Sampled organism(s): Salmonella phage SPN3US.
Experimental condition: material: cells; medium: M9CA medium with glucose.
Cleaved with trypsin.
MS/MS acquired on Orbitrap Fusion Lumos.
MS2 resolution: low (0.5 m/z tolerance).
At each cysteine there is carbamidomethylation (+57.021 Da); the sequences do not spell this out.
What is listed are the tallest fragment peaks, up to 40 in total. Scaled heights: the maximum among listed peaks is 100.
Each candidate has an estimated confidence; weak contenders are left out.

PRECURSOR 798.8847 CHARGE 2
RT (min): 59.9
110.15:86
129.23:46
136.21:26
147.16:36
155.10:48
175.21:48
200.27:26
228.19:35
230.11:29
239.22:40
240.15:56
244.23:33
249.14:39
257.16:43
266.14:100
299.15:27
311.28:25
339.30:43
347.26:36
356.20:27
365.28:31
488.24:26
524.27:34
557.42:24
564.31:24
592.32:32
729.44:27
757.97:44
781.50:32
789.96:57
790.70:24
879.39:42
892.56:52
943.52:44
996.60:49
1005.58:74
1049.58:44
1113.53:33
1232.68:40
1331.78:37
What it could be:
  QQVQGLSAM[+15.9949]GQMFR [80%]
  QQVQGLSAMGQM[+15.9949]FR [10%]
Labelled peaks (top candidate):
175.21 y_1
239.22 b_2-18
240.15 b_2-17
257.16 b_2
339.30 b_3-17
356.20 b_3
524.27 b_5-17
557.42 y_10^2
564.31 y_4-17
789.96 precursor-18^2
943.52 y_8
1113.53 y_10